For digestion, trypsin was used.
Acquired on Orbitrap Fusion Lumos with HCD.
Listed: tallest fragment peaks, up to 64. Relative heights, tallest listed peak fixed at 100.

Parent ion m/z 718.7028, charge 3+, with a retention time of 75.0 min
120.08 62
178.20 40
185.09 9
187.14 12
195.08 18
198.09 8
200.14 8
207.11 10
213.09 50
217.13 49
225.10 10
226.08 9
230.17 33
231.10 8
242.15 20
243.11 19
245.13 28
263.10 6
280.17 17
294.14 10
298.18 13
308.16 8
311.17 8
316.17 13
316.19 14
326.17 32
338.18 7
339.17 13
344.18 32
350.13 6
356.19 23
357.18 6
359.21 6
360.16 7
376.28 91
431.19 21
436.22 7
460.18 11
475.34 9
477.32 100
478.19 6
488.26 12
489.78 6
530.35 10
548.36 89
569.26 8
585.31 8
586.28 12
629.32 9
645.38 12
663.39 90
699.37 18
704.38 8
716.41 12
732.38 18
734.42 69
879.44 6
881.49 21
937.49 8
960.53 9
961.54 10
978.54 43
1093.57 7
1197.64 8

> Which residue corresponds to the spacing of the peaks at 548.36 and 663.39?
gap=115.03; residue=aspartate (D); residue mass=115.03

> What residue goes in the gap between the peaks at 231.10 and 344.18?
Measured gap 113.08 versus residue mass 113.08: a match to leucine or isoleucine (L/I).

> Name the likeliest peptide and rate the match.
(+42.01)-STIQNLQSFDPFADATK(+229.16) (99%)

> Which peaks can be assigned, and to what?
| m/z | ion |
|---|---|
| 477.32 | y2 |
| 376.28 | y1 |
| 663.39 | y4 |
| 548.36 | y3 |
| 734.42 | y5 |
| 120.08 | imm F |
| 213.09 | b2-H2O |
| 217.13 | internal-PF-CO |
| 978.54 | y7 |
| 230.17 | cleaved tag |
| 344.18 | b3 |
| 326.17 | b3-H2O |
| 245.13 | internal-PF |
| 356.19 | internal-IQN |
| 431.19 | internal-DPFA |
| 881.49 | y6 |
| 242.15 | internal-IQ |
| 243.11 | internal-QN |
| 699.37 | b6 |
| 316.19 | a3 |
| 316.17 | internal-PFA |
| 586.28 | b5 |
| 716.41 | y5-H2O |
| 645.38 | y4-H2O |
| 961.54 | y7-H2O isotope |
| 530.35 | y3-H2O |
| 960.53 | y7-H2O |
| 231.10 | b2 |
| 569.26 | b5-NH3 |
| 360.16 | internal-FDP |
| 1093.57 | y8 |
| 350.13 | internal-SFD |
| 489.78 | y7^2+ |
| 263.10 | internal-FD |
| 478.19 | internal-QSFD |

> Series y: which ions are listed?
y1, y2, y3, y4, y5, y6, y7 and y8.

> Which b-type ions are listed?
b2, b3, b5 and b6.